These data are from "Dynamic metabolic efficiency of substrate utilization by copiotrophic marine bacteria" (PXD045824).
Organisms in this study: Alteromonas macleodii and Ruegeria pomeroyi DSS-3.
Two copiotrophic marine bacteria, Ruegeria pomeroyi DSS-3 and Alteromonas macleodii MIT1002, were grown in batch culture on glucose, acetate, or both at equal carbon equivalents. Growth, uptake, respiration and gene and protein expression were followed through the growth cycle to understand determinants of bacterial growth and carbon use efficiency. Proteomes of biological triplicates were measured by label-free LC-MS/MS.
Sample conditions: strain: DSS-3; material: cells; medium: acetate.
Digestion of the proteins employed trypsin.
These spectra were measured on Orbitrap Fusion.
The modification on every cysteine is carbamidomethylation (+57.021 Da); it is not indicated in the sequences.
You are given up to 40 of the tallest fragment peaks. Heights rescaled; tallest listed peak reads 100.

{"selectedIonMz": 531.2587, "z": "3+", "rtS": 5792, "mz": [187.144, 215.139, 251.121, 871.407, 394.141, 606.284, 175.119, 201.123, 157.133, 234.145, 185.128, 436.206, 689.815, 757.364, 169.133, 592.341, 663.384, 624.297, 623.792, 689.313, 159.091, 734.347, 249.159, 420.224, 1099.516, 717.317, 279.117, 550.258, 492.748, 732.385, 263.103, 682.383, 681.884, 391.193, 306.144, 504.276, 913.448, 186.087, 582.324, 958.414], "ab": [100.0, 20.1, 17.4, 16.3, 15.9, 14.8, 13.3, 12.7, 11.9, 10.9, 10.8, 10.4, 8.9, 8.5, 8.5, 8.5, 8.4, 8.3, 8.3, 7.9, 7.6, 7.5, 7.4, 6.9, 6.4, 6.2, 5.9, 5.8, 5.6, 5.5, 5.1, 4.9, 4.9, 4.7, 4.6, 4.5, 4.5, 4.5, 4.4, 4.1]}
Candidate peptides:
1) TLMFDIHQGEWSK (99%)
Chemical formula: C72H106N18O21S
Precursor mass error: +2.6 ppm
Explained intensity: 69%
Taxon: Ruegeria pomeroyi
Residues the ladder does not order: T1-L2, G9-E10, S12-K13
Ion assignments: 234.145 = y_2, 420.224 = y_3, 606.284 = y_5, 734.347 = y_6, 871.407 = y_7, 436.206 = y_7 2+, 492.748 = y_8 2+, 1099.516 = y_9, 550.258 = y_9 2+, 623.792 = y_10 2+, 689.313 = y_11 2+, 215.139 = b_2, 717.317 = y_6-NH3, 187.144 = a_2, 186.087 = QG internal, 251.121 = MF-CO internal, 263.103 = FD internal, 279.117 = MF internal, 394.141 = MFD internal, 159.091 = Imm-W, 624.297 = y_10 2+ M+1, 689.815 = y_11 2+ M+1